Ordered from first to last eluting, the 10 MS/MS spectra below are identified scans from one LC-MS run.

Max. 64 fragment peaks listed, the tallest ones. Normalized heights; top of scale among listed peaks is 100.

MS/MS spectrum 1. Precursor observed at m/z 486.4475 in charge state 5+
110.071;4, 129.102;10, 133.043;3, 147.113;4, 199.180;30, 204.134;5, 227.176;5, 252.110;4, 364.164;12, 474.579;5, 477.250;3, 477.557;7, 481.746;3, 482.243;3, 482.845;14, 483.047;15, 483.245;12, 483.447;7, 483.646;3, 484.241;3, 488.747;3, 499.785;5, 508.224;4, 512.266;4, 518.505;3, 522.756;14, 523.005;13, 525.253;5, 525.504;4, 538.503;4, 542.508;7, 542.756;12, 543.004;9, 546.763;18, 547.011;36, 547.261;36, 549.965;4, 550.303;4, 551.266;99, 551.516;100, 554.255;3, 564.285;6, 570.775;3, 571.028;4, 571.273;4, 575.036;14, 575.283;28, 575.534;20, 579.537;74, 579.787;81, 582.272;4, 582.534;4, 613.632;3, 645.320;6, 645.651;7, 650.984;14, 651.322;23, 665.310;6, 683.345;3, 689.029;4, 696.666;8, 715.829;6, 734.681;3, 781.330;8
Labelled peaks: y1 at 147.113, y2 at 204.134, y3 at 364.164, y4 at 477.250, y5 at 564.285, y7 at 781.330, y9^2 at 508.224, y12^2 at 665.310, y13^2 at 715.829, y13^3 at 477.557, y17^3 at 650.984, y18^3 at 696.666, y19^3 at 734.681, b2 at 227.176, b8^2 at 499.785, b9^2 at 550.303, b14^3 at 549.965, b17^3 at 651.322, b18^3 at 689.029, y1-H2O at 129.102, y5-NH3 at 547.261, a2 at 199.180, prec-H2O^5 at 482.845, prec-NH3^5 at 483.047, H immonium at 110.071, C(cam) immonium at 133.043, prec-NH3^5 iso1 at 483.245, prec-NH3^5 iso2 at 483.447, prec-NH3^5 iso3 at 483.646
Leading candidate: LINHQRVHTGEKPHGC[+57.0215]SLC[+57.0215]GK (0.99)
Formula: C101H166N36O30S2; Bonds covered: 12 of 20; Neutral mass: 2427.201 Da; Stretches of unproven order: Q5-H8, G10-K12, P13-H14, G15-C16

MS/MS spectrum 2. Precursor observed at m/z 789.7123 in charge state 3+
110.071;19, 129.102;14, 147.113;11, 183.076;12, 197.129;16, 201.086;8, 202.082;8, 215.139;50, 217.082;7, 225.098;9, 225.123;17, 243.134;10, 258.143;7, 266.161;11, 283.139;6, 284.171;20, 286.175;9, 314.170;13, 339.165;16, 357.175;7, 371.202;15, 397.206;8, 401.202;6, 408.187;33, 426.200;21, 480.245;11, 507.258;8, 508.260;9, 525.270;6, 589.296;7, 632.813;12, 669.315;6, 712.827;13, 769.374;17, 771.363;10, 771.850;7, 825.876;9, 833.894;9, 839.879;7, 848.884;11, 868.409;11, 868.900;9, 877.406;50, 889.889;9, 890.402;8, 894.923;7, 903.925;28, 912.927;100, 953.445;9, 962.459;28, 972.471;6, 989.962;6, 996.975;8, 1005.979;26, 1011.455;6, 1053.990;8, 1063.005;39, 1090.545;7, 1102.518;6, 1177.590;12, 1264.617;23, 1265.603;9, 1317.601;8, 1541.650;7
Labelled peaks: y1 at 147.113, y2 at 284.171, y3 at 371.202, y4 at 508.260, y11^2 at 669.315, y12^2 at 712.827, y13^2 at 769.374, y14^2 at 833.894, y15^2 at 877.406, y16^2 at 912.927, y17^2 at 962.459, y18^2 at 1005.979, y19^2 at 1063.005, b2 at 243.134, b3 at 357.175, y1-H2O at 129.102, y2-H2O at 266.161, y15-H2O^2 at 868.409, y15-NH3^2 at 868.900, y16-H2O^2 at 903.925, y17-H2O^2 at 953.445, y18-H2O^2 at 996.975, y19-H2O^2 at 1053.990, b2-H2O at 225.123, b3-H2O at 339.165, b4-H2O at 426.200, b5-H2O at 525.270, b18-H2O^2 at 989.962, a2 at 215.139, internal NS at 202.082, internal SE at 217.082, internal HS at 225.098, internal SVA at 258.143, internal ASEL at 401.202, H immonium at 110.071
Leading candidate: ELNSVASELSARQEESEHSHK (0.99)
Formula: C96H155N31O39; Bonds covered: 13 of 20; Neutral mass: 2366.115 Da; Stretches of unproven order: E1-L2, A11-E17

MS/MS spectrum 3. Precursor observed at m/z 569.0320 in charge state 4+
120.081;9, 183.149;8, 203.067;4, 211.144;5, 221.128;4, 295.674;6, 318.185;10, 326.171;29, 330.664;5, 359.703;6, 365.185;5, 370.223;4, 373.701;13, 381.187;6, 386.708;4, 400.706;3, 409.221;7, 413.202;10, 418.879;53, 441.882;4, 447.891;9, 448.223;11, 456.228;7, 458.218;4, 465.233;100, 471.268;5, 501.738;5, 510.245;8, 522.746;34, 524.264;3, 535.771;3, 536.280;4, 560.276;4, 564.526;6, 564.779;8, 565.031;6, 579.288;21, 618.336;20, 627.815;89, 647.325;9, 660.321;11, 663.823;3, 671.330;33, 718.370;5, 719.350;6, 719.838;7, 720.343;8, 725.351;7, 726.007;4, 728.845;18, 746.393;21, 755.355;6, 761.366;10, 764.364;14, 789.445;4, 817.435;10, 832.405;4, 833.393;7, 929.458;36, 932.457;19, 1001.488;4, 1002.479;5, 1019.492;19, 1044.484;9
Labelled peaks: y3 at 409.221, y6 at 660.321, y6^2 at 330.664, y7 at 761.366, y7^2 at 381.187, y8 at 832.405, y9 at 929.458, y9^2 at 465.233, y10 at 1044.484, y10^2 at 522.746, y11^2 at 579.288, y12^2 at 627.815, y12^3 at 418.879, y13^2 at 671.330, y13^3 at 447.891, y14^2 at 728.845, y15^2 at 764.364, y20^3 at 725.351, b3 at 370.223, b4 at 471.268, b5 at 618.336, b6 at 746.393, b6^2 at 373.701, b7 at 817.435, b8 at 932.457, b9 at 1019.492, b9^2 at 510.245, y9-H2O^2 at 456.228, y14-H2O^2 at 719.838, y15-H2O^2 at 755.355, b6-NH3^2 at 365.185, b7-NH3^2 at 400.706, b8-NH3^2 at 458.218, b9-H2O at 1001.488, b9-NH3^2 at 501.738, b12-H2O^2 at 663.823, prec-H2O^4 at 564.526, prec-NH3^4 at 564.779, internal PL-CO at 183.149, internal DS at 203.067, internal PL at 211.144, internal PLD at 326.171, internal DSPL at 413.202, F immonium at 120.081, y13^3 iso1 at 448.223, prec-NH3^4 iso1 at 565.031, y14-H2O^2 iso1 at 720.343
Leading candidate: VNRTFQADSPLDPATHGGAYR (0.99)
Formula: C98H149N31O32; Bonds covered: 15 of 20; Neutral mass: 2272.099 Da; Stretches of unproven order: N2-R3, H16-G18, A19-R21

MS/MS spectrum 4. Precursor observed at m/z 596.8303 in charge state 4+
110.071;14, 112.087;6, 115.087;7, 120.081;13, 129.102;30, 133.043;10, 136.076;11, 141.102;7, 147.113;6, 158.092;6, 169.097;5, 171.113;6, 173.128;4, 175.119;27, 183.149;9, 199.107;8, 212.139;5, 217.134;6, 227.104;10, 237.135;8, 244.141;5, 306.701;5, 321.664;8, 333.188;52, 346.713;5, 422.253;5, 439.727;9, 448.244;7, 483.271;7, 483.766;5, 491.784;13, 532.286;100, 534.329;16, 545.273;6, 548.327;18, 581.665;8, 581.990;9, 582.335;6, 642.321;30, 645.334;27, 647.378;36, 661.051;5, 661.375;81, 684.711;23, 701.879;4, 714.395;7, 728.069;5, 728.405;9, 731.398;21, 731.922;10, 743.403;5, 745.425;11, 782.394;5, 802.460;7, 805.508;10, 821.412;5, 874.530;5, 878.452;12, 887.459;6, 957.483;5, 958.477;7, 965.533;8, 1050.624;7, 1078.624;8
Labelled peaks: y1 at 175.119, y3 at 333.188, y5 at 545.273, y6 at 642.321, y6^2 at 321.664, y8^2 at 448.244, y10^2 at 532.286, y12^2 at 645.334, y13^2 at 701.879, y19^3 at 714.395, b2 at 244.141, b5^2 at 306.701, b8^2 at 491.784, b9^2 at 548.327, b11^2 at 661.375, b13^2 at 745.425, b15^3 at 581.665, b18^3 at 684.711, y1-NH3 at 158.092, y8-NH3 at 878.452, y8-NH3^2 at 439.727, b6-NH3^2 at 346.713, b7-NH3 at 805.508, b8-NH3 at 965.533, b8-NH3^2 at 483.271, b9-NH3 at 1078.624, internal PA-CO at 141.102, internal PA at 169.097, internal PE-CO at 199.107, internal PE at 227.104, internal PAPR at 422.253, R-NH3 immonium at 112.087, C(cam) immonium at 133.043
Leading candidate: SRLVRPIC[+57.0215]LPEPAPRPPDGTR (0.99)
Formula: C103H174N34O29S; Bonds covered: 10 of 20; Neutral mass: 2383.292 Da; Stretches of unproven order: S1-R2, L3-R5, P6-C8, P10-E11, P12-A13, P14-R15, P17-D18, G19-T20

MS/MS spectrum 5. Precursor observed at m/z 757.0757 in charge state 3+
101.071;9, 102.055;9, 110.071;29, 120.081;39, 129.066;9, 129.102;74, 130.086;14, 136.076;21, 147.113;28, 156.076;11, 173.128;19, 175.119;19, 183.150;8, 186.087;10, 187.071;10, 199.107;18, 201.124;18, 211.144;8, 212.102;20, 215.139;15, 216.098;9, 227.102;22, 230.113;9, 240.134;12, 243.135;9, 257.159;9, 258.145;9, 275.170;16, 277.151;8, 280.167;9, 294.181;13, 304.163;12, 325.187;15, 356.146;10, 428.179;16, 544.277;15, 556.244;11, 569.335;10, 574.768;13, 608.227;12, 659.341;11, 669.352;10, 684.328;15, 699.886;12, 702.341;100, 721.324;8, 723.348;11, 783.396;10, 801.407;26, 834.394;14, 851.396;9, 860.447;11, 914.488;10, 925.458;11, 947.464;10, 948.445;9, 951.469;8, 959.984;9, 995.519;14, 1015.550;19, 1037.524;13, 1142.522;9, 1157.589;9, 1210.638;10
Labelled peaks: y1 at 147.113, y2 at 275.170, y6 at 702.341, y7 at 801.407, y8 at 914.488, y9 at 1015.550, b5 at 569.335, y1-H2O at 129.102, y1-NH3 at 130.086, y2-H2O at 257.159, y2-NH3 at 258.145, y6-H2O at 684.328, y7-H2O at 783.396, b10-H2O at 995.519, b13-H2O^2 at 669.352, internal PNTD at 428.179, Q immonium at 101.071
Leading candidate: LKNNVAGQTSIQTLVPNTDQK (0.90)
Formula: C96H165N29O34; Bonds covered: 7 of 20; Neutral mass: 2268.205 Da; Stretches of unproven order: L1-V5, A6-Q12, P16-D19

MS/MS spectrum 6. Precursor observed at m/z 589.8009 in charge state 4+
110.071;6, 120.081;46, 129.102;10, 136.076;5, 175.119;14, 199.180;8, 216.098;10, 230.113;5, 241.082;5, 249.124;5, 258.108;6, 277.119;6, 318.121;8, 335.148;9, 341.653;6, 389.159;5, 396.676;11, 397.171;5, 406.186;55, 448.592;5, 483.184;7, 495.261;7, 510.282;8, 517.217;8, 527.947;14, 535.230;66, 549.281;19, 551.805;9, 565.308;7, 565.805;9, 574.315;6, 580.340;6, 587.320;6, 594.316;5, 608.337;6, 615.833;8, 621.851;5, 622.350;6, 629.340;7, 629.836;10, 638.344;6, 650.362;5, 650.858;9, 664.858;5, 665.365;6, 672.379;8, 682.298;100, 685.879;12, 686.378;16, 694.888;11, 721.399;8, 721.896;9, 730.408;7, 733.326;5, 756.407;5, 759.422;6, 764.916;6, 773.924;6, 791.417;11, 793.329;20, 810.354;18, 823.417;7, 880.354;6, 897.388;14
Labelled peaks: y1 at 175.119, y2 at 335.148, y3 at 406.186, y4 at 535.230, y5 at 682.298, y5^2 at 341.653, y6 at 810.354, y7 at 897.388, b2 at 258.108, b10^2 at 574.315, b13^2 at 694.888, b14^2 at 730.408, b15^2 at 773.924, y2-NH3 at 318.121, y3-NH3 at 389.159, y4-H2O at 517.217, y6-NH3 at 793.329, y6-H2O^2 at 396.676, y6-NH3^2 at 397.171, y7-NH3 at 880.354, b2-NH3 at 241.082, b4-NH3 at 483.184, b6-NH3 at 733.326, b10-H2O^2 at 565.308, b10-NH3^2 at 565.805, b11-H2O^2 at 621.851, b12-H2O^2 at 650.362, b12-NH3^2 at 650.858, b13-H2O^2 at 685.879, b13-NH3^2 at 686.378, b14-H2O^2 at 721.399, b14-NH3^2 at 721.896, b15-H2O^2 at 764.916, a2 at 230.113, internal SQ at 216.098, internal FE-CO at 249.124, internal FE at 277.119, H immonium at 110.071, F immonium at 120.081, b11-H2O^2 iso1 at 622.350
Leading candidate: QENQLHKGVLIGAASQFEAC[+57.0215]R (0.99)
Formula: C100H162N32O32S; Bonds covered: 10 of 20; Neutral mass: 2355.174 Da; Stretches of unproven order: Q1-E2, N3-L10, I11-A13

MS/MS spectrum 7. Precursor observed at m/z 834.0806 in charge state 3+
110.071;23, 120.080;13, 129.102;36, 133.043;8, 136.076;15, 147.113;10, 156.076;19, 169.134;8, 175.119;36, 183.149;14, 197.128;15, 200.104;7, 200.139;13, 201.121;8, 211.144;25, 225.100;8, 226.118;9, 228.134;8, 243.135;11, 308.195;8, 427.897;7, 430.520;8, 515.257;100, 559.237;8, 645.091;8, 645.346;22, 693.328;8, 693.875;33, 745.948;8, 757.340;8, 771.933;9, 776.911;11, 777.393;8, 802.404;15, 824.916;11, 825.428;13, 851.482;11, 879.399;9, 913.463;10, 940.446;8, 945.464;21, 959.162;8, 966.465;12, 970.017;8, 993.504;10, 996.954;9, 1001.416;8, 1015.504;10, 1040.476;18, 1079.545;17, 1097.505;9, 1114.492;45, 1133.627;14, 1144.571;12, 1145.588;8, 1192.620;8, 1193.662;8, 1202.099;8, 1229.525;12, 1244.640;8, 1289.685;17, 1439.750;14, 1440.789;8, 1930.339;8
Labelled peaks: y1 at 175.119, y4 at 515.257, y9 at 1114.492, y10 at 1229.525, y16^2 at 996.954, y17^2 at 1040.476, y20^2 at 1202.099, b3 at 308.195, b12^2 at 693.875, b17^2 at 993.504, y19-H2O^2 at 1144.571, H immonium at 110.071, C(cam) immonium at 133.043
Leading candidate: PPLISHLEREVDPC[+57.0215]VQDPQDR (0.90)
Formula: C106H170N32O36S; Bonds covered: 8 of 20; Neutral mass: 2499.220 Da; Stretches of unproven order: P2-L3, H6-V11, P13-D17, P18-D20

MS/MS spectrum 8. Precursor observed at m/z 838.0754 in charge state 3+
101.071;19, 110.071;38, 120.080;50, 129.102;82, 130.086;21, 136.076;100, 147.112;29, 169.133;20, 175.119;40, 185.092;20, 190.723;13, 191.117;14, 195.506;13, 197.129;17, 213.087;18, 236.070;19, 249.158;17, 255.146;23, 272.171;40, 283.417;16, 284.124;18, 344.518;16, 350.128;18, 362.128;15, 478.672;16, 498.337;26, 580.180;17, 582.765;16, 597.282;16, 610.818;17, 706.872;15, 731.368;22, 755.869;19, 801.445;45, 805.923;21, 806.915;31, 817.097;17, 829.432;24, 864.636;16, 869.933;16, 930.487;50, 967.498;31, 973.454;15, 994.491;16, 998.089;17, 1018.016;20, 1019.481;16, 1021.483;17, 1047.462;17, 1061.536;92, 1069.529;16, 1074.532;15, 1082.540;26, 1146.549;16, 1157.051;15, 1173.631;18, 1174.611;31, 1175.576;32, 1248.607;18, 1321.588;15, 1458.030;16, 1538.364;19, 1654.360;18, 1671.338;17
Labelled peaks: y1 at 175.119, y2 at 272.171, y4 at 498.337, y7 at 801.445, y8 at 930.487, y9 at 1061.536, y10 at 1174.611, y16^2 at 967.498, y17^2 at 1018.016, y19^2 at 1146.549, b3 at 350.128, y2-NH3 at 255.146, b11-NH3 at 1321.588, Q immonium at 101.071, Y immonium at 136.076
Leading candidate: YGEQTPRTNYQIMESSELIPR (0.99)
Formula: C108H170N30O37S; Bonds covered: 11 of 20; Neutral mass: 2511.204 Da; Stretches of unproven order: Y1-G2, P6-Q11, S15-E17

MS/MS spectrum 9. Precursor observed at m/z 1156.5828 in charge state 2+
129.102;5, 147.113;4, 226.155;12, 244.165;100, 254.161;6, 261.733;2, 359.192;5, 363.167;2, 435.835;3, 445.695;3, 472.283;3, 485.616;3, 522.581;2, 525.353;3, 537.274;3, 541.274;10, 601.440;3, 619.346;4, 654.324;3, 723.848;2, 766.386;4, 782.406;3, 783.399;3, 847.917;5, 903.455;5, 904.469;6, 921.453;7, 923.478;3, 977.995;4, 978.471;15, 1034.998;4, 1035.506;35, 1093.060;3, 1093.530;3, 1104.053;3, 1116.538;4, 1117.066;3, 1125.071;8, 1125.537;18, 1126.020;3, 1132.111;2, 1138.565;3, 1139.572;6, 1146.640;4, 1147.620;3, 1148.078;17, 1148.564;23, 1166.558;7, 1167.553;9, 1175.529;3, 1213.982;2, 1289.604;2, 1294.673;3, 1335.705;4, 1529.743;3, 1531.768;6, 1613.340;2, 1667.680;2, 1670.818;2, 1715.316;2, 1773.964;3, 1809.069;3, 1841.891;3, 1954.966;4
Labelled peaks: y1 at 147.113, y2 at 244.165, y3 at 359.192, y4 at 472.283, y5 at 619.346, y6 at 782.406, y10 at 1146.640, b2 at 254.161, b5 at 541.274, b9 at 978.471, b11 at 1166.558, b19^2 at 1034.998, y1-H2O at 129.102, y2-H2O at 226.155, y18-NH3 at 1954.966, y18-NH3^2 at 977.995, prec-NH3^2 at 1148.078, b11 iso1 at 1167.553
Leading candidate: RPSEAPPQDTSPGPIYFLDPK (0.98)
Formula: C105H158N26O33; Bonds covered: 10 of 20; Neutral mass: 2311.151 Da; Stretches of unproven order: R1-P2, S3-A5, P6-D9, T10-S11, P12-I15

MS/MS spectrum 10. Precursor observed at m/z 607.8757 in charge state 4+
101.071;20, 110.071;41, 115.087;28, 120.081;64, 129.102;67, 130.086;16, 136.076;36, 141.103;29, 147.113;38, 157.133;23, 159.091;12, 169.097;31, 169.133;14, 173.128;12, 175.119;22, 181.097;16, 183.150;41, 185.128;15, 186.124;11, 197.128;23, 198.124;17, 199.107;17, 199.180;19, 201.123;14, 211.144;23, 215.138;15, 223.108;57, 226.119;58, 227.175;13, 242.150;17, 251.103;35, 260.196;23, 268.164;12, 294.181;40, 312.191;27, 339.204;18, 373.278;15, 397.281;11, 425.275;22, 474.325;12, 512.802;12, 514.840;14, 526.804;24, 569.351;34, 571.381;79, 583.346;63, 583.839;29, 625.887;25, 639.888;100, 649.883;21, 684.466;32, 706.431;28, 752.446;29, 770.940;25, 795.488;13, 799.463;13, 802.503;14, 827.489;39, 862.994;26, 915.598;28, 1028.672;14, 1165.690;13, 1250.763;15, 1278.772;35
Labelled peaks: y1 at 147.113, y2 at 260.196, y3 at 373.278, y4 at 474.325, y5 at 571.381, y6 at 684.466, b2 at 251.103, b9^2 at 526.804, b10 at 1165.690, b10^2 at 583.346, b11 at 1278.772, b11^2 at 639.888, b13^2 at 752.446, y1-H2O at 129.102, y1-NH3 at 130.086, y7-NH3 at 795.488, a2 at 223.108, internal LPT-H2O at 294.181, internal LPT at 312.191, internal IPQ at 339.204, internal LPTL at 425.275, Q immonium at 101.071, H immonium at 110.071, Y immonium at 136.076
Leading candidate: SYIGKPRLHLIPQLQLPTLLK (0.99)
Formula: C115H194N30O27; Bonds covered: 11 of 20; Neutral mass: 2427.474 Da; Stretches of unproven order: S1-Y2, I3-H9, P12-Q13, L14-Q15

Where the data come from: Sample details: run type: standard. Frag. method: HCD. Material: synthetic peptides.